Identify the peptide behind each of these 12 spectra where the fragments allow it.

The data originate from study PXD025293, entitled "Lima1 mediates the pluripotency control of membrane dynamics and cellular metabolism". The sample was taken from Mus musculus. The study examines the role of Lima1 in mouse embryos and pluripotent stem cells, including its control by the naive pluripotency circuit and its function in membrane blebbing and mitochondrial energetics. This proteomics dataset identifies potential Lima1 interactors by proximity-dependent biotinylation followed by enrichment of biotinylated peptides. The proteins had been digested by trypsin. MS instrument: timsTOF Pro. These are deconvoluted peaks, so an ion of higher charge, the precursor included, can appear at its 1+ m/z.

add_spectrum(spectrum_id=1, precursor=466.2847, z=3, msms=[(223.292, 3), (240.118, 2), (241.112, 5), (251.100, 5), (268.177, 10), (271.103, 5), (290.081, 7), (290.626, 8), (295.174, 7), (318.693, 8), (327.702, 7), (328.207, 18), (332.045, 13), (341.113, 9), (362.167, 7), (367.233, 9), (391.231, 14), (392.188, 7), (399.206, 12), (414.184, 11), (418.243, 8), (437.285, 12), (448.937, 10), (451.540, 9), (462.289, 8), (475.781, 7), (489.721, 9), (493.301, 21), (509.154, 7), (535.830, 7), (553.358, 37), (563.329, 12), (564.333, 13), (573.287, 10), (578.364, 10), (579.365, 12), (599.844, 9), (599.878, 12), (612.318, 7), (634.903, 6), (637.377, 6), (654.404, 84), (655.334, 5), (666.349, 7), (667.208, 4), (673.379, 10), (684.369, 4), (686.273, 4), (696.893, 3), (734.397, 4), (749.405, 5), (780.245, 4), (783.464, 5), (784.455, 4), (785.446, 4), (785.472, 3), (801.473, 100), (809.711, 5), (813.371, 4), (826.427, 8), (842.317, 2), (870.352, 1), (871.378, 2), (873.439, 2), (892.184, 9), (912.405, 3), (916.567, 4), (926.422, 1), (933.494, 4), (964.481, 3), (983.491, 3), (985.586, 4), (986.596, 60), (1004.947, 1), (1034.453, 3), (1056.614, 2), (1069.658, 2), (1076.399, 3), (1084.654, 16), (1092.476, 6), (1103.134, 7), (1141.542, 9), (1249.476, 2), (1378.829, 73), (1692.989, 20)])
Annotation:
801.473 y6
654.404 y5
553.358 y4
493.301 y8^2
1084.654 y9
578.364 b6-18
327.702 y5^2
295.174 b3-18
634.903 y11^2
637.377 y5-17
783.464 y6-18
985.586 y8
784.455 y6-17
Call: QALVAIFTHLRK
Certainty: 99%

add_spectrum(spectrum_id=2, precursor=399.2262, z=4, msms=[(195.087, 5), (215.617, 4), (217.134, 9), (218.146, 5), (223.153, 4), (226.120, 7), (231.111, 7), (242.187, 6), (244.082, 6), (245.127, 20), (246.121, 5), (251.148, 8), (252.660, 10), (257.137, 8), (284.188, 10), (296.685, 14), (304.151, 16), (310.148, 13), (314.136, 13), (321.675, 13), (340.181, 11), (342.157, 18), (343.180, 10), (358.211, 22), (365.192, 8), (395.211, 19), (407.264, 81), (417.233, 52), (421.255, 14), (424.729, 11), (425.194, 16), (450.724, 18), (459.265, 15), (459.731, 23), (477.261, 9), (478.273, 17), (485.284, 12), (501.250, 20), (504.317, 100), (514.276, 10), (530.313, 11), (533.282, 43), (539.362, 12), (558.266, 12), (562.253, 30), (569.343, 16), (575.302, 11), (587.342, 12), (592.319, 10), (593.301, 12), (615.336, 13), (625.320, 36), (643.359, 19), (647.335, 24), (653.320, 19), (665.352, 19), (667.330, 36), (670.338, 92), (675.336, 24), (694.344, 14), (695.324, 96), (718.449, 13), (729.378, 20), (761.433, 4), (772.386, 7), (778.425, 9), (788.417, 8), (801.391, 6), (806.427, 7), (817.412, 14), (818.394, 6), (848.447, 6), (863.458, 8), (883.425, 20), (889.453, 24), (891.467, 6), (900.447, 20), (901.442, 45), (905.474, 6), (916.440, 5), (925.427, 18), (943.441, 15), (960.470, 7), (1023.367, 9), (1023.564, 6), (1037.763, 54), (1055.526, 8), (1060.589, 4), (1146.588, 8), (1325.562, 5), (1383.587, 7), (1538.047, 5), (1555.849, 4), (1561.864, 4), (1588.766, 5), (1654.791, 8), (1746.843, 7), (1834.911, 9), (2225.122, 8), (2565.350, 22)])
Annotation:
504.317 y4
407.264 y3
729.378 b7
718.449 y6
252.660 y4^2
592.319 b6
365.192 b7^2
960.470 b9-17
242.187 y2-18
Call: NGLLHGHFTLPFLK
Certainty: 90%

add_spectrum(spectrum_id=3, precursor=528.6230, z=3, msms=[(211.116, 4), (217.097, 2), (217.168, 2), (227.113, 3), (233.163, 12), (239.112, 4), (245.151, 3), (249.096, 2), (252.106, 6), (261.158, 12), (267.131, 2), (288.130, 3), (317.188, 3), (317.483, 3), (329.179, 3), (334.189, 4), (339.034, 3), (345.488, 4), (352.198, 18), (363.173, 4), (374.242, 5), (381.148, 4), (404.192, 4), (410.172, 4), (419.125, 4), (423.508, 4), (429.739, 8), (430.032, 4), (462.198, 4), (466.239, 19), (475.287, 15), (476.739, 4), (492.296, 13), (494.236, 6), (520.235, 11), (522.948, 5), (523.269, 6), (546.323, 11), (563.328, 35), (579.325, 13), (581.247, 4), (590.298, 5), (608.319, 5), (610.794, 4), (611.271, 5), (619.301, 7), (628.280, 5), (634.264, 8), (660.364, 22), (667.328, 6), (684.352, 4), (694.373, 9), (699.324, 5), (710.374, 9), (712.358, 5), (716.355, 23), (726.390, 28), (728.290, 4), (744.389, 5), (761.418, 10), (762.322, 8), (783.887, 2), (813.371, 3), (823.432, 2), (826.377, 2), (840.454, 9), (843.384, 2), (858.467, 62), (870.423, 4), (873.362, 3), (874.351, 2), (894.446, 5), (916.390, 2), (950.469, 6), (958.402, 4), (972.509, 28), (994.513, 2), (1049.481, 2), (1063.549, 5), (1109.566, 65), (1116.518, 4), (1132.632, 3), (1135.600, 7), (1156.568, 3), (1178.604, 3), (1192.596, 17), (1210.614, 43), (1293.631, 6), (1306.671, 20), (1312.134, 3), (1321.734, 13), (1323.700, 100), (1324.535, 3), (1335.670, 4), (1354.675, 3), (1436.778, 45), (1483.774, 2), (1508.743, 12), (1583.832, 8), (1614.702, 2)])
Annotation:
1323.700 b12
1109.566 b10
858.467 y8
1436.778 y13
1210.614 b11
972.509 y9
726.390 b6
660.364 y6
1306.671 b12-17
466.239 ITHN internal
352.198 ITH internal
1192.596 b11-18
475.287 b4
261.158 b2
233.163 a2
546.323 y5
761.418 y7
840.454 y8-18
710.374 b13-18^2
429.739 y8^2
252.106 HN internal
522.948 precursor-17^3
374.242 b3
744.389 y7-17
211.116 TH-28 internal
239.112 TH internal
329.179 TLN internal
Call: FLITHNPTNATLNK
Certainty: 99%

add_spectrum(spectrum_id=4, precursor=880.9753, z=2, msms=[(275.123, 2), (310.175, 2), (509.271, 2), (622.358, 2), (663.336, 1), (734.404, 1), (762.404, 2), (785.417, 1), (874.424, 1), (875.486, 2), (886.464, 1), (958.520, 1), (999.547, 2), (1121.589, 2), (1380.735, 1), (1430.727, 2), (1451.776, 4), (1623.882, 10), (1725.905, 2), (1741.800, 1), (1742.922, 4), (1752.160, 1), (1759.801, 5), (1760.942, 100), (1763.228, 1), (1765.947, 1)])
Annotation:
1760.942 precursor
1623.882 y13
1451.776 b12
1121.589 b9-18
875.486 b7
622.358 y5
275.123 b2
999.547 y8
310.175 y2
509.271 y4
762.404 b6
663.336 b5
958.520 b8-18
1380.735 b11
886.464 y7
785.417 y6
734.404 a6
Call: HHFLQVLTYLQAYK
Certainty: 99%

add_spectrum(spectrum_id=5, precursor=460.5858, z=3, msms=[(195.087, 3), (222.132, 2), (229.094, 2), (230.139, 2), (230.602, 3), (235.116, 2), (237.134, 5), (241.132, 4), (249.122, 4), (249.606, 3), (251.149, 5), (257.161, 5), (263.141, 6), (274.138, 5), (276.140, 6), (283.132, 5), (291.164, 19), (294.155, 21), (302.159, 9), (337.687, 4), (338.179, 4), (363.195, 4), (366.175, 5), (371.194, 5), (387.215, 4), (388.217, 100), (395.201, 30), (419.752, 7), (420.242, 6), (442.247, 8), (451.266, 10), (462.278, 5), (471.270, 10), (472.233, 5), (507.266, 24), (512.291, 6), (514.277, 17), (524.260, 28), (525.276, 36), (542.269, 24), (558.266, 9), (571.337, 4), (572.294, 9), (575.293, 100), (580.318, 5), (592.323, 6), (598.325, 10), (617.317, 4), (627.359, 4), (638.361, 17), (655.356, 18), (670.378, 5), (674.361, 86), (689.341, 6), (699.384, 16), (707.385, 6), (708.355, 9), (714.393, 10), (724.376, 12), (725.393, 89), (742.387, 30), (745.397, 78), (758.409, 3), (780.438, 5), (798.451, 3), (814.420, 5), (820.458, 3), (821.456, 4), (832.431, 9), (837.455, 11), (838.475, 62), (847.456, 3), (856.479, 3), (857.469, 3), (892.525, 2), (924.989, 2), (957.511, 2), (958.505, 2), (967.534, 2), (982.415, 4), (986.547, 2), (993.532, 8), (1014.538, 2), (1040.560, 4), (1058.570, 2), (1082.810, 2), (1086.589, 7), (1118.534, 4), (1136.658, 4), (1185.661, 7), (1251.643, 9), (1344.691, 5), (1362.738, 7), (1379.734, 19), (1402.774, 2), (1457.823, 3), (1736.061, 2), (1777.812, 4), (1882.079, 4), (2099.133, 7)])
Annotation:
388.217 y4
725.393 y7
838.475 y8
525.276 y5
395.201 b4
742.387 b7
524.260 b5-18
542.269 b5
507.266 y5-18
294.155 b3
291.164 y3
1379.734 precursor
655.356 b6
638.361 y6
514.277 a5
724.376 b7-18
837.455 b8-18
451.266 LSIH internal
714.393 a7
708.355 y7-17
1086.589 y10
1185.661 y11
707.385 y7-18
276.140 b3-18
263.141 y5^2
371.194 y4-17
274.138 y3-17
251.149 IH internal
237.134 HV internal
249.122 TF internal
338.179 HVT internal
821.456 y8-17
363.195 y7^2
617.317 b12^2
627.359 a6
820.458 y8-18
195.087 b2
235.116 HP internal
967.534 y9-18
Call: GHVTFLSIHPSGK
Certainty: 99%

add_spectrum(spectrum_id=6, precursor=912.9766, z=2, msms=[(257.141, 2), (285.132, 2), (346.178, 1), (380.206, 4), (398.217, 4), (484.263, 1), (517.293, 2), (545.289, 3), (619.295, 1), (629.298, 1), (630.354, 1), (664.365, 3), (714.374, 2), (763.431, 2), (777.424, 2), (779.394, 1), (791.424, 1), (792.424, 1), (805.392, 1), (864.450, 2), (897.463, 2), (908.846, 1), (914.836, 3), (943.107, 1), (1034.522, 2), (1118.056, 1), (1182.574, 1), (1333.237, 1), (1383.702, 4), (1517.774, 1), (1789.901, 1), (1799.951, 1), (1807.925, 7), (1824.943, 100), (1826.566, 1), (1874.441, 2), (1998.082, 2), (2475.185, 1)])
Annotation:
1824.943 precursor
398.217 b3
380.206 b3-18
545.289 b4
517.293 a4
777.424 y6
285.132 b2
1034.522 y8
257.141 a2
714.374 y11^2
763.431 a6
630.354 y5
791.424 b6
1517.774 b12-18
Call: HFIFFVQEFNLIDR
Certainty: 90%

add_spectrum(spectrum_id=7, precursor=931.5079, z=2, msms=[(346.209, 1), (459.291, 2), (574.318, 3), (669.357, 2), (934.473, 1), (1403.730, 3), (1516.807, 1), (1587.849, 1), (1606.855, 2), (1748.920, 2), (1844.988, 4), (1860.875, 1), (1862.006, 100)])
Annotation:
1748.920 y15
1587.849 b14
1516.807 b13
346.209 y3
Call: ITELINTLNFLDEAQK
Certainty: 60%

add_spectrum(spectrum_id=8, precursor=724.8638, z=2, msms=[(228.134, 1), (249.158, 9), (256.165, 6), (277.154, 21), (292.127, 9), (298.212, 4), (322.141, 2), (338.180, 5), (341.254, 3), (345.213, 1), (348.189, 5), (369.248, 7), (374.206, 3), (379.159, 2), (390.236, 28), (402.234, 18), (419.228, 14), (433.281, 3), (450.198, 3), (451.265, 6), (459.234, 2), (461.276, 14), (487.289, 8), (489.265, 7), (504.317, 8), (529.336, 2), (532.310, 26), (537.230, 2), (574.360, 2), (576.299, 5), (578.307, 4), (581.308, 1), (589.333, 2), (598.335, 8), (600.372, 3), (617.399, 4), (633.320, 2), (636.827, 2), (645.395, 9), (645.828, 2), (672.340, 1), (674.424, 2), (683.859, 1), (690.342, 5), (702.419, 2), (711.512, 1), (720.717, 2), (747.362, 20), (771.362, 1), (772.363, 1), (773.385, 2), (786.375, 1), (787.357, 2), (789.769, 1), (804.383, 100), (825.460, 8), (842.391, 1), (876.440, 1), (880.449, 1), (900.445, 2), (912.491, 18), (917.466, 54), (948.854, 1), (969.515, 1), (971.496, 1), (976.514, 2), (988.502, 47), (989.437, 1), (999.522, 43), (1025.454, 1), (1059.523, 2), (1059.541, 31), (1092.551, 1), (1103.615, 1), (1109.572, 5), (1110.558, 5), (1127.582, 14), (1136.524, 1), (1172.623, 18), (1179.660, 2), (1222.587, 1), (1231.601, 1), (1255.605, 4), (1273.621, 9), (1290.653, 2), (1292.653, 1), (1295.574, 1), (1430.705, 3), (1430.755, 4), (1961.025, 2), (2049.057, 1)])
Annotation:
999.522 y8
912.491 y7
1127.582 y9
1273.621 y10-17
598.335 y4
825.460 y6
451.265 y3
1109.572 y9-18
1110.558 y9-17
338.180 y2
450.198 b4
645.828 y10^2
636.827 y10-18^2
322.141 b3
537.230 b5
1290.653 y10
581.308 y4-17
672.340 y11-18^2
Call: SAYQSSVQFLYR
Certainty: 99%

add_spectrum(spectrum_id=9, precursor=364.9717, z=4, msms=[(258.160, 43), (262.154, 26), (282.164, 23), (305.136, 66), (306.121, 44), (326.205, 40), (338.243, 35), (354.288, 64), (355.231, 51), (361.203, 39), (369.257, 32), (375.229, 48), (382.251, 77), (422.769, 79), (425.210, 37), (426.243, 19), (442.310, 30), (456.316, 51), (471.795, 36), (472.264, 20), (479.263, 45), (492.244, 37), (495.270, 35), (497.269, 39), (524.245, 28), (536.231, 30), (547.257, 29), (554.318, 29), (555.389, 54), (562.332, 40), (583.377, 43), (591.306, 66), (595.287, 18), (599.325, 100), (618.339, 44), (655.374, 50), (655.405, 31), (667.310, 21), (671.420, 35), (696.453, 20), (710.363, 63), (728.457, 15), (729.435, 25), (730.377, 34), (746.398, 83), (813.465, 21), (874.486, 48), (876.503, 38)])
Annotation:
599.325 y5
746.398 y6
555.389 a5
874.486 y7
375.229 y3
583.377 b5
425.210 SHLS internal
338.243 b3-17
495.270 y4-17
262.154 y2
Call: KLIEVKFSHLSR
Certainty: 90%

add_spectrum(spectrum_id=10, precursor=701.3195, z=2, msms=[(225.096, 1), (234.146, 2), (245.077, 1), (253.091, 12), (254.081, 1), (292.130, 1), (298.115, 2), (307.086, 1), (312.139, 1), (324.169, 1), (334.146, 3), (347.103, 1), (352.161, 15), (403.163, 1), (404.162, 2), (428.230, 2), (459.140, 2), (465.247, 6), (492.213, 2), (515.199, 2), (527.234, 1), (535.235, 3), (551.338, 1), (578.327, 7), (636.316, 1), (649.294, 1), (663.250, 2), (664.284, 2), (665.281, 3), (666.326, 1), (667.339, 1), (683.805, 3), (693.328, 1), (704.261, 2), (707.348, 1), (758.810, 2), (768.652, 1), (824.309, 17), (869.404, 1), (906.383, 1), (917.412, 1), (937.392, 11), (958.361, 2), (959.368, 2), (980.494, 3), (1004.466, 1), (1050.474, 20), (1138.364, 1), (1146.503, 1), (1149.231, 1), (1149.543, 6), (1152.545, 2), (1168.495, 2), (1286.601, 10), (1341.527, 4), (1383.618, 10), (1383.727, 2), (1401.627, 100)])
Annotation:
1401.627 precursor
1050.474 y9
824.309 y7
352.161 b3
253.091 b2
937.392 y8
1286.601 y11
578.327 b5
465.247 b4
1149.543 y10
535.235 y5
334.146 b3-18
234.146 y2
1168.495 b10
664.284 y6
324.169 a3
245.077 ED internal
527.234 b9^2
403.163 LC[Carbamidomethyl]E internal
225.096 a2
347.103 C[Carbamidomethyl]EG internal
Call: DHVLLC[Carbamidomethyl]EGEDSK
Certainty: 99%

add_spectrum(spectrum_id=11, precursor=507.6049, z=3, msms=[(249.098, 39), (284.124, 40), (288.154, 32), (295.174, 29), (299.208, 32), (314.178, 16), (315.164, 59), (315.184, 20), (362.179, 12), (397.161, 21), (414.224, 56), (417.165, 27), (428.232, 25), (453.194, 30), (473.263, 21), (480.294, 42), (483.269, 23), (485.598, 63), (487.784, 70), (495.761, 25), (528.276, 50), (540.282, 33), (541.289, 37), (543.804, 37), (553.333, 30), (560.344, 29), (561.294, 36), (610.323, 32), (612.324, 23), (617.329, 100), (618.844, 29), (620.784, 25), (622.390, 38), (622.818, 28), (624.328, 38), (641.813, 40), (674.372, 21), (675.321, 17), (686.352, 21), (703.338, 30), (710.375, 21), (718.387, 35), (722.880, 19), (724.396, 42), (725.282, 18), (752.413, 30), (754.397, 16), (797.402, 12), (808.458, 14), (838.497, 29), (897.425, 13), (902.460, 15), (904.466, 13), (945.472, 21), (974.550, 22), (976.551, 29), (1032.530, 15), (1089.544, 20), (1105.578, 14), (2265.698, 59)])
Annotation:
617.329 y11^2
487.784 y9^2
315.164 y3-17
724.396 y7
540.282 y5
288.154 b3
974.550 y9
397.161 MQH internal
314.178 y3-18
797.402 b7
Call: SSLMQHLLAHAQGK
Certainty: 90%

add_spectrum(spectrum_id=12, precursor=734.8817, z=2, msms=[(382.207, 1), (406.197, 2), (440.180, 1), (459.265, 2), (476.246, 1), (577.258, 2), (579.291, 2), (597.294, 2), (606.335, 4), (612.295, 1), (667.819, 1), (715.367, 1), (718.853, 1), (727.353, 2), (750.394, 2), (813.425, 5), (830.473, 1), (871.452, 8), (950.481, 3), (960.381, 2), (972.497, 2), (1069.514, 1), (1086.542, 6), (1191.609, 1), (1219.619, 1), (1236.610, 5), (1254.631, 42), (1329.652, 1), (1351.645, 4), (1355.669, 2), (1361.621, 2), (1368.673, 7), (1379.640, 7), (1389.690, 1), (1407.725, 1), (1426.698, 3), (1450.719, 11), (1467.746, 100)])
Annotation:
813.425 y7
950.481 y8
1355.669 y11
406.197 b3
Call: LYELHVFTFGSR
Certainty: 90%